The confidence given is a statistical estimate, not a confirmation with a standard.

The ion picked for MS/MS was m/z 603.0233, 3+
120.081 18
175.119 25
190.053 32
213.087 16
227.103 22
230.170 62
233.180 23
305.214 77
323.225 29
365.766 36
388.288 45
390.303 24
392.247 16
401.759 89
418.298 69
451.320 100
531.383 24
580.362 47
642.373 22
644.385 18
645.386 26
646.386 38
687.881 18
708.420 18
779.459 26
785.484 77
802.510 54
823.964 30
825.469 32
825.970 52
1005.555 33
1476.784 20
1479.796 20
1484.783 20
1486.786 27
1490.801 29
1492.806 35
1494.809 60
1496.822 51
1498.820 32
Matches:
* [TMTpro]-IIRDPEAQEK[TMTpro] (confident, 99%)
Formula: C67[13C]14H137N17[15N]4O24
Theoretical neutral mass: 1806.0496 Da
Precursor mass error: -0.9 ppm
Intensity explained: 43%
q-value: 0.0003
Protein's organism: Rattus norvegicus
Stretches of unproven order: R3-D4, P5-E6
Fragment ions: cleaved tag 305.214, a1 390.303, b4²⁺ 401.759, b1 418.298, y1 451.320, b2 531.383, y2 580.362, y3 708.420, y4 779.459, b4-NH3 785.484, b4 802.510, y6 1005.555

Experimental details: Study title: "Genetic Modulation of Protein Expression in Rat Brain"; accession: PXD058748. Source organism: Rattus norvegicus. Proteins were subjected to digestion with trypsin. The instrument was Orbitrap Fusion, and the fragmentation method was HCD.